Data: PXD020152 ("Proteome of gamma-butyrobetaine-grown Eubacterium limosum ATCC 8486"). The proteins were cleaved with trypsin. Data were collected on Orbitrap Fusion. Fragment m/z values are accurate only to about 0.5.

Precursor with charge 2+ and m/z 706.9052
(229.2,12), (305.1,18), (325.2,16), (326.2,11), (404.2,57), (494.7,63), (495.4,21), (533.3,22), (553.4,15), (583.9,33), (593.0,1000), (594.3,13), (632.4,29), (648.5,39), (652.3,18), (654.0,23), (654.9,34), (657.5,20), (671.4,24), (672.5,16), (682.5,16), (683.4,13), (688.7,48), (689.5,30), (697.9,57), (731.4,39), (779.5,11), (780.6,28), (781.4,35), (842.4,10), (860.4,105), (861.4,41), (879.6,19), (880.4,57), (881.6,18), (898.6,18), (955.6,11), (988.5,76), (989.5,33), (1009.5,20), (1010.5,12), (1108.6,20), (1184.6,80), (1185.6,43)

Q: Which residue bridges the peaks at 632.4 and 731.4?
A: The distance between the peaks is 99.0, which fits the residue mass of valine (V), 99.1.

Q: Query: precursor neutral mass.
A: 1411.796 Da, the result of (m/z minus 1.00728) times 2.

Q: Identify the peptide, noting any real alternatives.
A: VEPVKEVVEVGTK
Assignment confidence: firm
Also possible: nothing close

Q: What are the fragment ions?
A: 593.0 (y11++), 860.4 (y8), 1184.6 (y11), 988.5 (y9), 494.7 (y9++), 404.2 (y4), 880.4 (b8), 697.9 (prec-H2O++), 1185.6 (y11 isotope), 861.4 (y8 isotope), 731.4 (y7), 781.4 (b7), 989.5 (y9 isotope), 632.4 (y6), 533.3 (y5), 657.5 (y12++), 1108.6 (b10), 1009.5 (b9), 305.1 (y3), 1010.5 (b9 isotope), 842.4 (y8-H2O)

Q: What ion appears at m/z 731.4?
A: m/z 731.4 is labelled y7, which refers to the last 7 residues (VVEVGTK), charge 1+.

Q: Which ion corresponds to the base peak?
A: You are looking at y11++ at m/z 593.0, which corresponds to the last 11 residues (PVKEVVEVGTK), charge 2+.

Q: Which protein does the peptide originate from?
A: G5 domain-containing protein (B2M23_04100, A0AAC9QSG2), residues 229 to 241; it is shared, with other genes numbering 2.